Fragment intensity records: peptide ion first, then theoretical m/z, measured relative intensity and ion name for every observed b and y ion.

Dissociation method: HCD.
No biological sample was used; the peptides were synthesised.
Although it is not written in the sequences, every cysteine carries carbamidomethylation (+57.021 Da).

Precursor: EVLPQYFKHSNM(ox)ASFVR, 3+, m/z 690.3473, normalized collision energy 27
175.119   3 y1
229.118   35 b2
342.202   5 b3
508.288   1 y4
532.751   4 y9(2+)
579.325   3 y5
596.798   2 y10(2+)
670.332   6 y11(2+)
726.360   2 y6
751.864   18 y12(2+)
815.893   8 y13(2+)
840.403   3 y7
864.420   100 y14(2+)
920.962   14 y15(2+)
927.435   4 y8
1064.494   6 y9
1192.589   1 y10

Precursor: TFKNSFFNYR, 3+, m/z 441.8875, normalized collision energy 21
175.119   3 y1
226.616   2 y3(2+)
249.123   8 b2
289.650   3 b5(2+)
300.150   17 y4(2+)
338.182   12 y2
363.184   8 b6(2+)
373.685   3 y5(2+)
436.719   2 b7(2+)
452.225   66 y3
491.261   2 b4
538.270   46 y8(2+)
578.293   14 b5
599.294   100 y4
611.804   25 y9(2+)
725.362   18 b6
746.362   3 y5
833.394   1 y6
872.430   1 b7
947.437   4 y7

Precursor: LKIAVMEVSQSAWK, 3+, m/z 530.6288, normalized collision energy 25
147.113   9 y1
242.186   8 b2
310.164   2 y5(2+)
328.712   3 b6(2+)
333.192   11 y2
353.680   12 y6(2+)
355.270   2 b3
393.233   17 b7(2+)
403.214   12 y7(2+)
404.229   6 y3
426.307   4 b4
442.767   3 b8(2+)
467.735   1 y8(2+)
486.283   4 b9(2+)
491.261   28 y4
525.376   24 b5
533.255   6 y9(2+)
619.320   22 y5
656.416   16 b6
706.352   100 y6
738.898   5 y13(2+)
785.459   49 b7
805.420   36 y7
884.527   10 b8
934.463   16 y8
971.559   1 b9
1065.503   2 y9

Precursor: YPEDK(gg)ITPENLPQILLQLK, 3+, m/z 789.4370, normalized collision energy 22
147.113   2 y1
260.197   3 y2
388.255   4 y3
476.813   65 y8(2+)
481.235   3 b7(2+)
501.340   6 y4
529.761   2 b8(2+)
533.355   6 y9(2+)
594.283   5 b9(2+)
614.424   6 y5
651.304   13 b10(2+)
703.424   26 y12(2+)
707.846   65 b11(2+)
727.508   5 y6
747.331   2 b5
753.948   6 y13(2+)
756.372   3 b12(2+)
820.402   3 b13(2+)
855.566   4 y7
860.415   7 b6
876.944   4 b14(2+)
933.486   4 b15(2+)
952.619   100 y8
961.463   18 b7
990.028   3 b16(2+)
1053.594   4 y17(2+)
1054.057   2 b17(2+)
1065.703   3 y9
1102.120   3 y18(2+)
1110.599   3 b18(2+)
1179.746   5 y10
1187.558   3 b9
1301.601   4 b10
1405.841   2 y12
1414.685   18 b11

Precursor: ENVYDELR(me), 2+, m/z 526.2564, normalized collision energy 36
189.135   24 y1
244.093   40 b2
302.219   45 y2
343.161   4 b3
355.179   1 y5(2+)
431.261   41 y3
546.288   78 y4
709.352   100 y5
808.420   29 y6
922.463   2 y7

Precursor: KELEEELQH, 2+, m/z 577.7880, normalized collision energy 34
156.077   100 y1
258.145   9 b2
284.135   14 y2
371.229   7 b3
397.219   10 y3
500.271   5 b4
526.262   8 y4
629.314   7 b5
655.305   12 y5
758.357   15 b6
784.347   17 y6
871.441   19 b7
897.431   37 y7
999.499   18 b8
1026.474   23 y8

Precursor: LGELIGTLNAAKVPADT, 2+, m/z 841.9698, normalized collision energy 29
120.066   2 y1
171.113   13 b2
235.092   7 y2
300.155   73 b3
306.130   3 y3
403.182   100 y4
413.239   57 b4
502.251   11 y5
526.324   10 b5
583.345   3 b6
630.346   10 y6
684.393   5 b7
692.396   1 y14(2+)
701.383   9 y7
772.420   5 y8
782.441   1 b16(2+)
797.477   3 b8
886.463   9 y9
911.520   1 b9
982.557   4 b10
999.547   5 y10
1053.594   4 b11
1100.595   4 y11
1157.616   23 y12
1181.689   4 b12
1270.700   7 y13
1280.757   28 b13

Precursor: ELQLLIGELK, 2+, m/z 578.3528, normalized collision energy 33
147.113   14 y1
243.134   17 b2
260.197   39 y2
336.718   1 y6(2+)
371.193   22 b3
389.239   5 y3
446.261   97 y4
457.289   1 y8(2+)
484.277   9 b4
559.345   96 y5
597.361   4 b5
672.429   100 y6
767.466   3 b7
785.513   91 y7
913.572   43 y8

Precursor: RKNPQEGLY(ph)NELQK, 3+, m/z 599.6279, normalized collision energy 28
147.113   33 y1
259.153   1 y4(2+)
275.171   21 y2
285.203   7 b2
312.682   24 b5(2+)
377.204   38 b6(2+)
388.255   16 y3
399.246   37 b3
405.714   12 b7(2+)
462.257   25 b8(2+)
494.231   12 y7(2+)
517.298   6 y4
522.742   25 y8(2+)
583.771   12 b9(2+)
587.263   7 y9(2+)
624.358   23 b5
631.341   21 y5
640.793   24 b10(2+)
699.819   37 y11(2+)
705.314   100 b11(2+)
753.400   34 b6
756.840   5 y12(2+)
761.856   44 b12(2+)
810.422   10 b7
825.885   28 b13(2+)
874.371   57 y6
923.506   7 b8
987.455   18 y7
1044.476   65 y8
1166.535   2 b9
1173.519   23 y9

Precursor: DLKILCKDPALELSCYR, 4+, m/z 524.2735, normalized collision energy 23
175.119   2 y1
229.118   3 b2
293.126   15 y4(2+)
338.182   10 y2
349.668   27 y5(2+)
414.189   3 y6(2+)
423.241   2 b11(3+)
466.255   14 b12(3+)
470.297   3 b4
493.771   3 b8(2+)
498.213   24 y3
532.960   7 b14(3+)
542.297   3 b9(2+)
577.816   58 b10(2+)
583.381   7 b5
585.245   86 y4
622.659   3 y15(3+)
634.358   49 b11(2+)
698.329   37 y5
698.879   100 b12(2+)
743.412   5 b6
755.421   12 b13(2+)
827.372   10 y6

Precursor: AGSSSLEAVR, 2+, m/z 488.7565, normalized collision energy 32
129.066   25 b2
175.119   22 y1
216.098   14 b3
274.187   7 y2
294.179   2 y5(2+)
303.130   2 b4
345.224   28 y3
381.211   1 y7(2+)
474.267   62 y4
587.351   54 y5
674.383   100 y6
761.415   46 y7
848.447   23 y8
905.469   15 y9

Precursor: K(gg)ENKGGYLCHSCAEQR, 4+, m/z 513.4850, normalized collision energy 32
175.119   13 y1
303.178   31 y2
307.666   5 b4(2+)
332.148   7 y5(2+)
336.177   7 b5(2+)
372.188   7 b2
432.220   21 y3
444.193   23 y7(2+)
486.231   12 b3
503.257   44 y4
522.570   12 y13(3+)
524.208   43 y8(2+)
560.584   31 y14(3+)
580.750   49 y9(2+)
603.598   16 y15(3+)
614.326   5 b4
662.282   20 y10(2+)
663.288   52 y5
671.347   9 b5
690.793   33 y11(2+)
719.304   100 y12(2+)
750.320   75 y6
783.351   11 y13(2+)
840.372   13 y14(2+)
887.379   32 y7
1047.409   12 y8
1160.494   7 y9

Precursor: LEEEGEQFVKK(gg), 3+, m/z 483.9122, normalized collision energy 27
243.134   100 b2
261.156   22 y1
318.197   3 y4(2+)
372.177   16 b3
382.227   6 y5(2+)
389.251   51 y2
446.748   10 y6(2+)
475.259   8 y7(2+)
488.319   38 y3
501.219   9 b4
539.780   8 y8(2+)
558.241   11 b5
595.290   22 b10(2+)
604.301   19 y9(2+)
635.388   61 y4
687.283   14 b6
763.446   22 y5
815.342   11 b7
892.489   9 y6
949.510   22 y7
962.410   2 b8
1061.479   2 b9
1078.553   5 y8

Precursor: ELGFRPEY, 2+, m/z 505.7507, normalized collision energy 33
182.081   24 y1
243.134   4 b2
408.177   13 y3
564.278   25 y4
700.378   1 b6
711.346   11 y5
768.367   100 y6
829.420   2 b7
881.452   5 y7